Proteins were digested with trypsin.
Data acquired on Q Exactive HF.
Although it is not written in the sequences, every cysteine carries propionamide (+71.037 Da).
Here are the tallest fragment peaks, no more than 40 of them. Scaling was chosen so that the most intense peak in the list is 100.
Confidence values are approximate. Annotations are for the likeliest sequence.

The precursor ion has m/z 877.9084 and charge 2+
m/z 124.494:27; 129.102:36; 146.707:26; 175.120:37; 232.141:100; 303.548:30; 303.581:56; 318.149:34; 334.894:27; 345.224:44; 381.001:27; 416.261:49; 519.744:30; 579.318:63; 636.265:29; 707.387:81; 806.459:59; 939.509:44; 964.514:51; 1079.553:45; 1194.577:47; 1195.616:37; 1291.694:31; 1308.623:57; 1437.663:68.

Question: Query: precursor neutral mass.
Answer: 1753.802 Da, found by subtracting 1.00728 from the m/z and multiplying the difference by 2.

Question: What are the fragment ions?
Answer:
y1 +R 175.120
y2 +G 232.141
y3 +I 345.224
y4 +A 416.261
y5 +Y 579.318
y6 +Q 707.387
y7 +V 806.459
y9 +SA 964.514
y10 +D 1079.553
y11 +D 1194.577
y12 +N 1308.623
y13 +E 1437.663
b3 +LGM(+15.99) 318.149

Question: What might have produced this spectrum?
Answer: LGM(+15.99)ENDDSAVQYAIGR [0.99]